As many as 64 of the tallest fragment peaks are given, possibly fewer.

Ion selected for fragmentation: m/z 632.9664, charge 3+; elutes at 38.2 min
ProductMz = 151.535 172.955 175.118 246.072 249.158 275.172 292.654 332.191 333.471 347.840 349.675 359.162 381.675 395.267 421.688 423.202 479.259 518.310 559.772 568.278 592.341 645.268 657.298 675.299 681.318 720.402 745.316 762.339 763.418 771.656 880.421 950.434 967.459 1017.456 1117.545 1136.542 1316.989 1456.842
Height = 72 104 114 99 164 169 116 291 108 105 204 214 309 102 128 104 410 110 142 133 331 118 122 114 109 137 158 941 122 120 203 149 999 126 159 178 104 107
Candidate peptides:
#1 SKVDM(ox)ANPASC(cam)QLFGQK - 99%
PTMs: oxidation on M5 and carbamidomethylation on C11 | Elemental formula: C79H129N23O27S2 | Intensity explained: 65% | Cleavages seen: 8 of 16 | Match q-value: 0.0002 | Neutral mass: 1895.877 Da | Order not shown by the fragments: S1-N7, P8-A9, Q16-K17
Peaks accounted for:
  275.17 y(2)
  332.19 y(3)
  381.68 b(7)++
  421.69 b(8)-NH3++
  479.26 y(4)
  559.77 y(10)-NH3++
  568.28 y(10)++
  592.34 y(5)
  657.30 int(PASC(cam)QL)
  720.40 y(6)
  745.32 b(7)-NH3
  762.34 b(7)
  880.42 y(7)
  950.43 y(8)-NH3
  967.46 y(8)
  1017.46 b(10)
  1117.55 y(10)-H2O

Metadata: The protein sample was treated with trypsin for digestion. These are HCD spectra acquired on Orbitrap Fusion Lumos.